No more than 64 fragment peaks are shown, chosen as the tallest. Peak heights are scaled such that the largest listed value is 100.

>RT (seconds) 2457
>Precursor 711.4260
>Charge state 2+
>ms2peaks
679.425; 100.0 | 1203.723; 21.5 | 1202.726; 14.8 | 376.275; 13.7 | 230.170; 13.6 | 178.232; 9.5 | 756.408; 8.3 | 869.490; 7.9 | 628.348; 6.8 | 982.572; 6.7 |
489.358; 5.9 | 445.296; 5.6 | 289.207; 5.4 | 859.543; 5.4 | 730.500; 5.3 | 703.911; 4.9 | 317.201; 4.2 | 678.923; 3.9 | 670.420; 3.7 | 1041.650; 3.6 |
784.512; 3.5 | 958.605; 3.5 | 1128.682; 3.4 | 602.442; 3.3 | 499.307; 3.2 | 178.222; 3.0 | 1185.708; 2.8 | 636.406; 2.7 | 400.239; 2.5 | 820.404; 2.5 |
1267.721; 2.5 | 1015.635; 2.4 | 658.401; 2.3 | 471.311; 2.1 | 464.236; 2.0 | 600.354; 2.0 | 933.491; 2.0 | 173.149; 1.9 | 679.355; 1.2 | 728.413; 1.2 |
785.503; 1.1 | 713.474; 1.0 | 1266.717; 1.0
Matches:
1) (tmt)-SM(ox)VEQLIK(tmt) | 99%
Modifications: a TMT 6/10/11-plex tag on the N-terminus, oxidation on M2 and a TMT 6/10/11-plex tag on K8 | Share of listed intensity explained: 68% | Cleavages seen: 7 of 7 | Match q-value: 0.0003
Labelled peaks:
cleaved tag 230.170
a1+ 289.207
b1+ 317.201
y1+ 376.275
b2-CH4SO+ 400.239
b2+ 464.236
y2+ 489.358
b3-CH4SO+ 499.307
y3+ 602.442
b4-CH4SO+ 628.348
parent-CH4SO++ 679.425
y4-NH3+ 713.474
y4+ 730.500
b5-CH4SO+ 756.408
b5+ 820.404
y5+ 859.543
b6-CH4SO+ 869.490
b6+ 933.491
y6+ 958.605
b7-CH4SO+ 982.572
y7-CH4SO+ 1041.650

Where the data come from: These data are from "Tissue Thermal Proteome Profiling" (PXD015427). Source species: Rattus norvegicus. Peptides were generated by digestion with trypsin. Instrument: Q Exactive (fragmentation by HCD).